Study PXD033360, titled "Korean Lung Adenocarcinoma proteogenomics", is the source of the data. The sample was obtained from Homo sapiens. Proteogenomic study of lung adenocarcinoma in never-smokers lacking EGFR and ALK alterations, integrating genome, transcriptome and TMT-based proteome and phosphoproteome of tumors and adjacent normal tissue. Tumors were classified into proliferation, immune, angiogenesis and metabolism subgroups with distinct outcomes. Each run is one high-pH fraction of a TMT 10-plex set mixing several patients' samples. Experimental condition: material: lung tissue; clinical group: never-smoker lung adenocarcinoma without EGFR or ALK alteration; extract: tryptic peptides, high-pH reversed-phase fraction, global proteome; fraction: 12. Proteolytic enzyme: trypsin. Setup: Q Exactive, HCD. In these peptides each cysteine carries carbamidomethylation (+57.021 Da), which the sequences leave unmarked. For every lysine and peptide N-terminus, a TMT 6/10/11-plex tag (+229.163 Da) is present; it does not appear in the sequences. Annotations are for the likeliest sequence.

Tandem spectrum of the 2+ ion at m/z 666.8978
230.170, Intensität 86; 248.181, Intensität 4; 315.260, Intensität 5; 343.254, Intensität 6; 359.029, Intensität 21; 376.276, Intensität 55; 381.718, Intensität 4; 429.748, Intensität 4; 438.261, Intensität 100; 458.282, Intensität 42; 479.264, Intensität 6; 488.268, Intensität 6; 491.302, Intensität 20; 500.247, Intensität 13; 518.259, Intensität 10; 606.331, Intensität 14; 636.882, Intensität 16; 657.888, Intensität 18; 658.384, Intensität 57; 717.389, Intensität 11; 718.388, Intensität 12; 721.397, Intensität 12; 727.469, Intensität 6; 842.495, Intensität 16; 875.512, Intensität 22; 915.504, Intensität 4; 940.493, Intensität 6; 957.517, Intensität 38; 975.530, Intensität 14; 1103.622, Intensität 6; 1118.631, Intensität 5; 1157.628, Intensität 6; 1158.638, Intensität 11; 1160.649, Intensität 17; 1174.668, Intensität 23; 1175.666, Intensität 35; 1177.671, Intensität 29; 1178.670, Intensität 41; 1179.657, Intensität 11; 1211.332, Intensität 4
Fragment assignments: cleaved tag (230.170) | a1+ (315.260) | b1+ (343.254) | y1+ (376.276) | y4++ (381.718) | y5-NH3++ (429.748) | y5++ (438.261) | b2+ (458.282) | b6++ (479.264) | y2+ (491.302) | int DLRD (500.247) | y3+ (606.331) | prec-H2O++ (657.888) | prec-NH3++ (658.384) | b4+ (727.469) | b5+ (842.495) | y5+ (875.512) | b6-NH3+ (940.493) | b6+ (957.517)
Match: LDLRDDK
Estimated confidence: almost certain, 98%
Molecular formula: C52[13C]8H103N13[15N]2O18 | Precursor error: -0.3 ppm | Explained intensity: 63% | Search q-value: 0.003 | Residues the ladder does not order: none